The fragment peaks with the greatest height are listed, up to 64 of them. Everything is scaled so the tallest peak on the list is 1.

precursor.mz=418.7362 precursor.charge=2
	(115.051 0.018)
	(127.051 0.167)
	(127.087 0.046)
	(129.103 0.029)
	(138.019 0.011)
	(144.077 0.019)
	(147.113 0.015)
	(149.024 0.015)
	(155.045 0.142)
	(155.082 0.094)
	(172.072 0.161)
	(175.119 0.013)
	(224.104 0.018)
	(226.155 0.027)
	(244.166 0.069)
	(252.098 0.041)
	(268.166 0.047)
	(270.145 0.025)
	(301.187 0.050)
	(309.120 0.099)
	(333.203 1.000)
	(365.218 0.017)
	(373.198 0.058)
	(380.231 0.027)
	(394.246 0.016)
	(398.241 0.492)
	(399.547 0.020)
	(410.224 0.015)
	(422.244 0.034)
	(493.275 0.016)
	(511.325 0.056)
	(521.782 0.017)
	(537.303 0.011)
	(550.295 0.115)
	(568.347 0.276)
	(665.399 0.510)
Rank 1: GNPGLPGPK
How sure: 99%
Lower-ranked matches: none found
Mods: none; Elemental formula: C37H61N11O11; Calculated monoisotopic mass: 835.4552 Da; Cleavages seen: 7 of 8
Labelled peaks: 333.203 y7^2, 665.399 y7, 398.241 y4, 568.347 y6, 172.072 b2, 155.045 b2-NH3, 309.120 b4-NH3, 155.082 int PG, 244.166 y2, 511.325 y5, 301.187 y3, 268.166 int PGL, 127.087 int PG-CO, 252.098 b3-NH3, 422.244 int PGLPG, 129.103 y1-H2O, 226.155 y2-H2O, 380.231 y4-H2O, 144.077 a2, 365.218 int PGLP, 410.224 p-NH3^2, 147.113 y1

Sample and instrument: Organism of origin: Homo sapiens. The fragments were produced by HCD.